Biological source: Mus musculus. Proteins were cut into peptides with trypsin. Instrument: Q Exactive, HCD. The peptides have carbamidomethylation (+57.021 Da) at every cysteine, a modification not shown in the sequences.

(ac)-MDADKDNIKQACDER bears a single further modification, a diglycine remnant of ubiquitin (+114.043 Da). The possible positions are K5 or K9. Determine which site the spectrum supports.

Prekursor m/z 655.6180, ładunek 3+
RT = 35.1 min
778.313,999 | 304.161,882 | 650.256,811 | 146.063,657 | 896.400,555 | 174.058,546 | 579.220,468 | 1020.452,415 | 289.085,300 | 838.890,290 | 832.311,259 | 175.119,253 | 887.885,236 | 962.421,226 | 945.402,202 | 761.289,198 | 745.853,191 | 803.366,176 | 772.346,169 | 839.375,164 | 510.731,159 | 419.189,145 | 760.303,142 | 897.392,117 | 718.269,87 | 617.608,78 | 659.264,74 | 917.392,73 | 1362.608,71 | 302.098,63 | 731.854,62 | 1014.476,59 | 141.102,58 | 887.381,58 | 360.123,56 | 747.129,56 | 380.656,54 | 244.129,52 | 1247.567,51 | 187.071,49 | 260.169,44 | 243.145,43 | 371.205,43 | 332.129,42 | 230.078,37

Localization to K9 is in line with y7 2+ at 510.731, b8 at 945.402 and y7 at 1020.452; localization to K5 is not. Answer: K9 ((ac)-MDADKDNIK(gg)QACDER).

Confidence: 99%
Fragment annotation: 146.06 (a1), 174.06 (b1), 175.12 (y1), 187.07 (int(DA)), 230.08 (int(DN)), 244.13 (int(DK)), 289.09 (b2), 302.10 (int(DAD)), 304.16 (y2), 332.13 (a3), 360.12 (b3), 371.21 (int(K(gg)Q)), 380.66 (y6-H2O 2+), 419.19 (y3), 510.73 (y7 2+), 579.22 (y4), 650.26 (y5), 718.27 (b6), 745.85 (y11 2+), 760.30 (y6-H2O), 761.29 (y6-NH3), 778.31 (y6), 803.37 (y12 2+), 832.31 (b7), 838.89 (y13 2+), 887.89 (y14-NH3 2+), 896.40 (y14 2+), 945.40 (b8), 1020.45 (y7), 1247.57 (y9), 1362.61 (y10)